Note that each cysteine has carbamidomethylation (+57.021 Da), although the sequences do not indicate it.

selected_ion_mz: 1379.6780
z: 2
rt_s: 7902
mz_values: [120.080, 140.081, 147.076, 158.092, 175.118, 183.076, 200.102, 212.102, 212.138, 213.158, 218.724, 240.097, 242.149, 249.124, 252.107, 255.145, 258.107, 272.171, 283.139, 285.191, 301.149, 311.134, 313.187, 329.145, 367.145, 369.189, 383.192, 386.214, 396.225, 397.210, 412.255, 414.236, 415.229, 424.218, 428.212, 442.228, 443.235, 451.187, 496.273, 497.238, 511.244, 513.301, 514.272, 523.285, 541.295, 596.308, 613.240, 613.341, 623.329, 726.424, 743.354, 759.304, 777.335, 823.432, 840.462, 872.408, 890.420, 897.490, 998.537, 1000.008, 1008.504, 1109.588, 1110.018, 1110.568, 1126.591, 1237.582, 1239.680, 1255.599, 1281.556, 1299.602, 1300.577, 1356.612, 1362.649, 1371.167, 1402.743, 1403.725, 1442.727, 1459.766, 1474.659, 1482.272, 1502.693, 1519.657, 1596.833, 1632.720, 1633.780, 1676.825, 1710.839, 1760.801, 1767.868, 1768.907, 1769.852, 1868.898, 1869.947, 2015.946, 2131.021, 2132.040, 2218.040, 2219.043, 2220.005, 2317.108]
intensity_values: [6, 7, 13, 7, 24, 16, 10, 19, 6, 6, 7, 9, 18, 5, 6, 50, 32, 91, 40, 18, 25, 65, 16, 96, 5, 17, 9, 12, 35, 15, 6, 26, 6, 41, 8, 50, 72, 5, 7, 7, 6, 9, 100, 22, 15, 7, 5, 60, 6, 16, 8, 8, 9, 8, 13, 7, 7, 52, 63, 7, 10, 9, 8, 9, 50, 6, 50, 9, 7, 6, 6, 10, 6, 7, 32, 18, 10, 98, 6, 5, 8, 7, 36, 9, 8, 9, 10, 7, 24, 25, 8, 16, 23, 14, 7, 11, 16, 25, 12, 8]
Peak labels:
immonium F	120.080
y1-NH3+	158.092
y1+	175.118
b2-H2O+	183.076
AGA internal	200.102
NP internal	212.102
IV internal	213.158
b3-H2O+	240.097
LQ internal	242.149
FT internal	249.124
NH internal	252.107
y2-NH3+	255.145
b3+	258.107
y2+	272.171
a4+	301.149
b4-H2O+	311.134
AGAI internal	313.187
b4+	329.145
y3-NH3+	369.189
y3+	386.214
a5+	414.236
b5-H2O+	424.218
b5+	442.228
y4+	443.235
y5-NH3+	497.238
a6+	513.301
y5+	514.272
b6-H2O+	523.285
b6+	541.295
y6-NH3+	596.308
y6+	613.341
y7+	726.424
b8+	743.354
y8-NH3+	823.432
y8+	840.462
b9-H2O+	872.408
b9+	890.420
y9+	897.490
y10+	998.537
y19++	1008.504
y11+	1126.591
y12+	1239.680
b13+	1299.602
b14+	1356.612
precursor-NH3++	1371.167
y13+	1402.743
y14-NH3+	1442.727
y14+	1459.766
b15+	1519.657
y15+	1596.833
y16+	1710.839
b17+	1760.801
y17+	1767.868
y20+	2131.021
y20+ 13C	2132.040
y21+	2218.040
y21+ 13C	2219.043
y22+	2317.108
Suggested sequence: EAGAIVSDFTGNHGYLQTGNIVAGNPR
Assignment confidence: 99%
Lower-ranked matches: -
Modifications: none; Molecular formula: C119H184N36O40; Theoretical neutral mass: 2757.3471 Da; Intensity explained: 77%; Cleavages seen: 24 of 26; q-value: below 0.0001; Residues whose order the peaks leave open: E1-G3

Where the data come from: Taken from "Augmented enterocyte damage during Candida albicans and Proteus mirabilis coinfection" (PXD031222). Organisms in this study: Candida albicans and Proteus mirabilis HI4320. Experimental condition: strain: HI4320; medium: KBM cell culture medium; treatment: none (unconditioned medium); time: 5 h. The peptides come from proteins digested with trypsin. Instrument | Q Exactive HF.